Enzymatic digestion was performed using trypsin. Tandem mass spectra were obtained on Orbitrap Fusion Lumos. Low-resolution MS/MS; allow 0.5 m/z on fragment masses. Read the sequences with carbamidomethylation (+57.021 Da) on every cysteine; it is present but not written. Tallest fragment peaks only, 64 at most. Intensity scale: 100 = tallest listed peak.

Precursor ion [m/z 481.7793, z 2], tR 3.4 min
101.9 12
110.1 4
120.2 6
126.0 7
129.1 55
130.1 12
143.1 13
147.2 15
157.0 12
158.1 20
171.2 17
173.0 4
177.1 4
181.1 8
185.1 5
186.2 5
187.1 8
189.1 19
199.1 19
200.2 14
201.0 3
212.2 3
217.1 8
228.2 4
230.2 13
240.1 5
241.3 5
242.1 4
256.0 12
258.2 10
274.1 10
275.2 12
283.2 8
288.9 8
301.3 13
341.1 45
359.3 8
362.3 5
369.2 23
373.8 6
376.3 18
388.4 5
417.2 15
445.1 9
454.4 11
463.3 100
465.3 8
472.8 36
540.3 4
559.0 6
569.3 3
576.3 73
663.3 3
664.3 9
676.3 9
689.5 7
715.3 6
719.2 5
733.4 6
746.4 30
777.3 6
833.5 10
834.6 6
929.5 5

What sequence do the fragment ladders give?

Converting the precursor at m/z 481.7793 (2+) to neutral mass gives 961.544 Da.

Here is the y series, read from the C-terminus and starting from water plus a proton (19.018):
y1 147.2: +128.2 = K/Q
y2 275.2: +128.0 = K/Q
y3 376.3: +101.1 = T
y4 463.3: +87.0 = S
y5 576.3: +113.0 = L/I
y6 689.5: +113.2 = L/I
y7 746.4: +56.9 = G
y8 833.5: +87.1 = S
Step from the final y ion to the whole peptide (MH+): 129.1 = E

Start at 1.007 (a proton) and follow the b series from the N-terminus:
b2 217.1: +216.1 = a mass that would fit D + T, or E + S
b3 274.1: +57.0 = G

The peptide ESGLISTKK is the match, with a theoretical mass of 961.544 Da. The masses do not tell L from I or K from Q, so that choice is not read from the ladders.

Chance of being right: 0.99
Annotation:
y4 463.3
y5 576.3
y1-18 129.1
parent-18^2+ 472.8
y7 746.4
b4-18 369.2
b2-18 199.1
a2 189.1
y3 376.3
y8^2+ 417.2
y1 147.2
y2 275.2
b3-18 256.0
a1 101.9
y2-17 258.2
y8 833.5
b3 274.1
b2 217.1
y6 689.5
y7^2+ 373.8
y8 iso1 834.6
b6-18 569.3